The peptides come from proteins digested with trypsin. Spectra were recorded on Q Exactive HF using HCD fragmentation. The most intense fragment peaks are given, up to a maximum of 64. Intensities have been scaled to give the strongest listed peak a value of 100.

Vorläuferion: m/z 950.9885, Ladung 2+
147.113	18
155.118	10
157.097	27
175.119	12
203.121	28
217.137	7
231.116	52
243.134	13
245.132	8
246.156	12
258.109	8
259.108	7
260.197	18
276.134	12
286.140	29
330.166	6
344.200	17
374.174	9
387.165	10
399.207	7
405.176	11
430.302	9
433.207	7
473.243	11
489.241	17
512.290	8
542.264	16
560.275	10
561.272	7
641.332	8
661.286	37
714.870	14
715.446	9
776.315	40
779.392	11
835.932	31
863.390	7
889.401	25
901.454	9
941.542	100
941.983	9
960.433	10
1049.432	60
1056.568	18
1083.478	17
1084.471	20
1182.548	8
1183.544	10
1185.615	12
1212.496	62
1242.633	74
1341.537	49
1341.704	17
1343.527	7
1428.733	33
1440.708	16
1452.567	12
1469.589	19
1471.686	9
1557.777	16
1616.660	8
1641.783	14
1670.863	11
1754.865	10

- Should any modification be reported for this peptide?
  Modifications to report: none.

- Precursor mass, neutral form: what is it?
  1899.962 Da = 2 × (m/z − 1.00728).

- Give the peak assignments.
  y(1) = 147.113, y(2) = 260.197, y(4) = 430.302, y(6) = 715.446, y(8) = 941.542, y(9) = 1056.568, y(10) = 1185.615, y(11) = 1242.633, y(12) = 1341.704, y(13) = 1428.733, y(13)++ = 714.870, y(14) = 1557.777, y(14)++ = 779.392, y(15) = 1670.863, y(15)++ = 835.932, y(16)++ = 901.454, b(2) = 231.116, b(3) = 344.200, b(4) = 473.243, b(5) = 560.275, b(9) = 960.433, b(13) = 1471.686, b(15) = 1641.783, b(16) = 1754.865, b(5)-H2O = 542.264, b(6)-H2O = 641.332, a(2) = 203.121, precursor-H2O++ = 941.983, internal ML-CO = 217.137, internal LE = 243.134, internal ML = 245.132, internal LES = 330.166, internal MLE = 374.174

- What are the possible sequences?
  VMLESVGEDPEREGLLK
Estimated confidence: 0.99
Lower-ranked matches: none found
Further peaks fit a co-eluting peptide: GVEFQEYC(+57.02)IDGDNEAR (2+, m/z 951.40): b(2) = 157.097, y(1) = 175.119, y(2) = 246.156, b(3) = 286.140, b(4) = 433.207, y(4) = 489.241, y(6) = 661.286, y(7) = 776.315, y(8) = 889.401, y(9) = 1049.432, y(10) = 1212.496, y(11) = 1341.537, y(12) = 1469.589, y(13) = 1616.660